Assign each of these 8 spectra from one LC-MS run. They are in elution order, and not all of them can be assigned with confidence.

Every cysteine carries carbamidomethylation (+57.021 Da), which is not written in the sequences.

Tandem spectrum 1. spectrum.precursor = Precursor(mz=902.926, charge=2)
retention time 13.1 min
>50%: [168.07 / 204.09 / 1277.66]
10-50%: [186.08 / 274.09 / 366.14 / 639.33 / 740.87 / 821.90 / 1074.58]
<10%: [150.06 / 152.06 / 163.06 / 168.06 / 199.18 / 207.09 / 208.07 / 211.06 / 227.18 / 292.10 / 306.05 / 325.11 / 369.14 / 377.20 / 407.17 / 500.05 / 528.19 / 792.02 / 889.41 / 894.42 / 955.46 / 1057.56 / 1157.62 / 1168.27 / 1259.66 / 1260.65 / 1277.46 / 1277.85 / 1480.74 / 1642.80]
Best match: LIDNNKTEK plus an N-glycan near 730 Da; its composition is open [90%]
Neutral mass: 1803.837 Da
Matched peaks: 377.20 y3, 227.18 b2, 199.18 a2, 168.07 oxonium HexNAc-2H2O, 186.08 oxonium HexNAc-H2O, 204.09 oxonium HexNAc, 366.14 oxonium HexHexNAc, 528.19 oxonium Hex2HexNAc, 639.33 Y1++, 740.87 Y2++, 821.90 Y3++, 1074.58 Y0, 1277.66 Y1, 1480.74 Y2, 1642.80 Y3

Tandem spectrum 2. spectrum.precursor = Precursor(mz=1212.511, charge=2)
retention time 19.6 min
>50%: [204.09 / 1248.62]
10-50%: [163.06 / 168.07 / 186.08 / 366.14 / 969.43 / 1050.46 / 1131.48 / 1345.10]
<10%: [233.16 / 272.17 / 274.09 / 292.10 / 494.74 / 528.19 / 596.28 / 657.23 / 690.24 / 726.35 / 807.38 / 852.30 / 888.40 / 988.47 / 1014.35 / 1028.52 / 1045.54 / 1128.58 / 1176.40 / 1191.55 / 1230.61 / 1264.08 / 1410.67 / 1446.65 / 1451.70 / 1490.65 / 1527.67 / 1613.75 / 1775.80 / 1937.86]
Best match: unassigned
Neutral mass: 2423.007 Da

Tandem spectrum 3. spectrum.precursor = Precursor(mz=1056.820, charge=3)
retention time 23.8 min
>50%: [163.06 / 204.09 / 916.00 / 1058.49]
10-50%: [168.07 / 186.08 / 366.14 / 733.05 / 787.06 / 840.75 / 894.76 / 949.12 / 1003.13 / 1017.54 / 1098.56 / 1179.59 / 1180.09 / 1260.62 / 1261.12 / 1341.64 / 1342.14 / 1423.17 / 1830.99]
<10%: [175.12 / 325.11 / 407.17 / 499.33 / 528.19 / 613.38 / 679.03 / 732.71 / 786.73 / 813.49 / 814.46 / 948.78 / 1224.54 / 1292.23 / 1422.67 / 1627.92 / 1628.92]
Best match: LSQGN(HexNAc2Hex7)TTLSINPVKR [90%]
Molecular formula: C127H218N24O68 | Explained intensity: 62% | Neutral mass: 3167.438 Da
Matched peaks: 175.12 y1, 499.33 y4, 613.38 y5, 813.49 y7, 168.07 oxonium HexNAc-2H2O, 186.08 oxonium HexNAc-H2O, 204.09 oxonium HexNAc, 366.14 oxonium HexHexNAc, 528.19 oxonium Hex2HexNAc, 732.71 Y3+++, 786.73 Y4+++, 814.46 Y0++, 840.75 Y5+++, 916.00 Y1++, 1017.54 Y2++, 1098.56 Y3++, 1179.59 Y4++, 1260.62 Y5++, 1627.92 Y0, 1830.99 Y1, 733.05 Y3+++ iso1, 787.06 Y4+++ iso1, 1180.09 Y4++ iso1, 1261.12 Y5++ iso1, 1628.92 Y0 iso1

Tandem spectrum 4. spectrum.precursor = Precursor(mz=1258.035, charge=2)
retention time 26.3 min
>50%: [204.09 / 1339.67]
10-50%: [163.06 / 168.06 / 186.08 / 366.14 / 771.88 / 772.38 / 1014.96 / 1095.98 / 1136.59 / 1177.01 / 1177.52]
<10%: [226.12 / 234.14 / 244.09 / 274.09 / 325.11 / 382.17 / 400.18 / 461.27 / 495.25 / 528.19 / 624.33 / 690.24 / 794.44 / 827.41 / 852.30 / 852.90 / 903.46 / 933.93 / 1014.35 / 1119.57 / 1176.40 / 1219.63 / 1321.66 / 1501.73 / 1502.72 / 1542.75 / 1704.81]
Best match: ENVGIYNLSK plus an N-glycan near 1378 Da; its composition is open [90%]
Neutral mass: 2514.055 Da
Matched peaks: 234.14 y2, 461.27 y4, 624.33 y5, 794.44 y7, 244.09 b2, 400.18 b4, 903.46 b8, 382.17 b4-H2O, 495.25 b5-H2O, 168.06 oxonium HexNAc-2H2O, 186.08 oxonium HexNAc-H2O, 204.09 oxonium HexNAc, 366.14 oxonium HexHexNAc, 528.19 oxonium Hex2HexNAc, 771.88 Y2++, 852.90 Y3++, 933.93 Y4++, 1014.96 Y5++, 1136.59 Y0, 1339.67 Y1, 1542.75 Y2, 1704.81 Y3, 772.38 Y2++ iso1

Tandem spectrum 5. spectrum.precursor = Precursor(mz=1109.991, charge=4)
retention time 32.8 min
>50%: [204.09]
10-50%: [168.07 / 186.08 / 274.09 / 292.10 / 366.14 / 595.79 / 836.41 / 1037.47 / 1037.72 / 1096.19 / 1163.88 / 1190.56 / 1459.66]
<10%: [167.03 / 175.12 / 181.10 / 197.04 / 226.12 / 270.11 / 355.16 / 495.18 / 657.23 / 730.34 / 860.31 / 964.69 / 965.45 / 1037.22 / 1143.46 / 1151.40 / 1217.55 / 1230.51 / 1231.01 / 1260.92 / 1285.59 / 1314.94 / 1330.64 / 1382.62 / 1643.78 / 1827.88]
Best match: unidentified
Neutral mass: 4435.935 Da

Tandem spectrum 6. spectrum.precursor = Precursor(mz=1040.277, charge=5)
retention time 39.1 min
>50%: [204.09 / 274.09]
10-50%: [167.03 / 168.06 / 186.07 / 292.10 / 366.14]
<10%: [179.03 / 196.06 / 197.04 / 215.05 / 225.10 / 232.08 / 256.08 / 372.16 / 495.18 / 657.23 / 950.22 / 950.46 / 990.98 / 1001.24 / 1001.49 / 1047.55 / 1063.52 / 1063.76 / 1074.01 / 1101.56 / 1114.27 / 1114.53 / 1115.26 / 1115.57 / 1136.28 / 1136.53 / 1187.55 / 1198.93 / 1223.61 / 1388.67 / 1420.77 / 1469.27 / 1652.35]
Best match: no confident match
Neutral mass: 5196.349 Da

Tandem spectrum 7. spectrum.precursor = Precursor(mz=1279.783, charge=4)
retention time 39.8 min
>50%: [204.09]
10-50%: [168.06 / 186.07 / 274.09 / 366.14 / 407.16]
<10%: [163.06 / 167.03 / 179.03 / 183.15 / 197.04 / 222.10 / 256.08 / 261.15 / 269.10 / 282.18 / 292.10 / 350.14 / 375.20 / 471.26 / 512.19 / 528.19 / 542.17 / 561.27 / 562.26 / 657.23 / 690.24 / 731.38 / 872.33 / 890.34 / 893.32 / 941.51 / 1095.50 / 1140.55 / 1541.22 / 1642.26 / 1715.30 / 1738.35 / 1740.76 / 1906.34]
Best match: no reliable match
Neutral mass: 5115.103 Da

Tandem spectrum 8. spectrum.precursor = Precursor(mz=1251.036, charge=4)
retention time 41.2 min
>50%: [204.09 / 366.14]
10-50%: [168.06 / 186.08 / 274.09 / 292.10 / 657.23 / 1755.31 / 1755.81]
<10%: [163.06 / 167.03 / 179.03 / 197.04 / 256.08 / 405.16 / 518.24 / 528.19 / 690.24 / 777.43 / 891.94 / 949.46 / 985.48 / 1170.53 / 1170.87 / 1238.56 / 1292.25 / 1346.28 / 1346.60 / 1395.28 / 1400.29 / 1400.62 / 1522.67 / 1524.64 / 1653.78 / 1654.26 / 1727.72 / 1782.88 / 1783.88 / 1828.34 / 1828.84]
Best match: unknown
Neutral mass: 5000.115 Da

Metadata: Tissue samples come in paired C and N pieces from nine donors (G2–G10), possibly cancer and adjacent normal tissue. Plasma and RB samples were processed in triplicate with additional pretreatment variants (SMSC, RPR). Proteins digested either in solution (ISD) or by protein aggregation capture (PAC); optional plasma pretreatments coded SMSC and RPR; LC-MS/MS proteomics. The digestion used trypsin. MS/MS fragmentation: HCD.